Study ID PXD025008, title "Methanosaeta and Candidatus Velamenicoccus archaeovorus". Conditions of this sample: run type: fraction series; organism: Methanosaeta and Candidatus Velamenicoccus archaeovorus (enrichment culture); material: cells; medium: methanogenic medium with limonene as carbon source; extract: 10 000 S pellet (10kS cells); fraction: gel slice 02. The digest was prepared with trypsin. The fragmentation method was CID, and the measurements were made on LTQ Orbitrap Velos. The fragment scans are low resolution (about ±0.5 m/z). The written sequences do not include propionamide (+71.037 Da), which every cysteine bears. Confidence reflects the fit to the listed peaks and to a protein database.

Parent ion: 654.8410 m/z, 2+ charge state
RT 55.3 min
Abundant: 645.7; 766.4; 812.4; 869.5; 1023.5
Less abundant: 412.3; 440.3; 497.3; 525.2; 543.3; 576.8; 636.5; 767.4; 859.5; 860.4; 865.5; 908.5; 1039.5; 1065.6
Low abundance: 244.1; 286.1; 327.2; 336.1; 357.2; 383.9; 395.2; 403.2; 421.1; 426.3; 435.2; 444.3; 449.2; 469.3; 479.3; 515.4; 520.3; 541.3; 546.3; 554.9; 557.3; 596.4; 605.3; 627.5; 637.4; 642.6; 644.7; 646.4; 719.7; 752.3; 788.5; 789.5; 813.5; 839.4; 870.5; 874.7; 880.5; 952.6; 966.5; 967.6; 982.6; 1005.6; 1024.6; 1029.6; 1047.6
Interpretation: VWGTVPSFYPR
Assignment confidence: very high
Mods: none
Calculated mass: 1307.6663 Da
Precursor mass error: +0.9 ppm
Matched intensity: 39%
Bond coverage: 6 of 10
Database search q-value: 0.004
Neutral mass: 1307.667 Da
Peak identities: 286.1 = b2 | 426.3 = b4-H2O | 435.2 = y3 | 444.3 = b4 | 525.2 = b5-H2O | 543.3 = b5 | 605.3 = y10(2+) | 645.7 = precursor-H2O(2+) | 766.4 = y6 | 767.4 = y6 isotope | 865.5 = y7 | 966.5 = y8 | 1005.6 = y9-H2O | 1023.5 = y9 | 1024.6 = y9 isotope